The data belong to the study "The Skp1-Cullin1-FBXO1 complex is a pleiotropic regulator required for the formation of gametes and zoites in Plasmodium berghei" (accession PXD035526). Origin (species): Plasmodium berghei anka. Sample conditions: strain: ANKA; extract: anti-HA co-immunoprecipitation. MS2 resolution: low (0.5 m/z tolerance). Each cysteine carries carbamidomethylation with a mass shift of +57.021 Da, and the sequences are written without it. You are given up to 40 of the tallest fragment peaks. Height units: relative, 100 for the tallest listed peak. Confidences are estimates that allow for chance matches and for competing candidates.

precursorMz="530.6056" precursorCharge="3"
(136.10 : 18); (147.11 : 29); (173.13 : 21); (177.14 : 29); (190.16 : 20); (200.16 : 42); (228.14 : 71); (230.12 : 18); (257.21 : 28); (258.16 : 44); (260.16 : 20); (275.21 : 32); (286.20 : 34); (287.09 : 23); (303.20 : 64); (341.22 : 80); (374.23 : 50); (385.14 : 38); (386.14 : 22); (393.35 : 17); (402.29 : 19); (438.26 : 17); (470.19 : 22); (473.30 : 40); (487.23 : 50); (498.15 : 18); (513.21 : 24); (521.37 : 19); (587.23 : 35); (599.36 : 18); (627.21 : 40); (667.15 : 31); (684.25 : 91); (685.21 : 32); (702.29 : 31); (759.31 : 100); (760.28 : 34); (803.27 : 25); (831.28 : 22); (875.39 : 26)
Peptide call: NNRIEGFGN[+0.9840]NVVQK
Estimated probability: 70%
Runners-up: NNRIEGFGNN[+0.9840]VVQK [30%]
Same sequence; the site is what is uncertain.
Measured neutral mass: 1588.795 Da
Assigned peaks (top candidate):
mz,ion
147.11,y1 +K
275.21,y2 +Q
374.23,y3 +V
473.30,y4 +V
587.23,y5 +N
702.29,y6 +N[+0.9840]
759.31,y7 +G
385.14,b3 +NNR
498.15,b4 +I
627.21,b5 +E
684.25,b6 +G
831.28,b7 +F
470.19,a4
685.21,b6 iso1
760.28,y7 iso1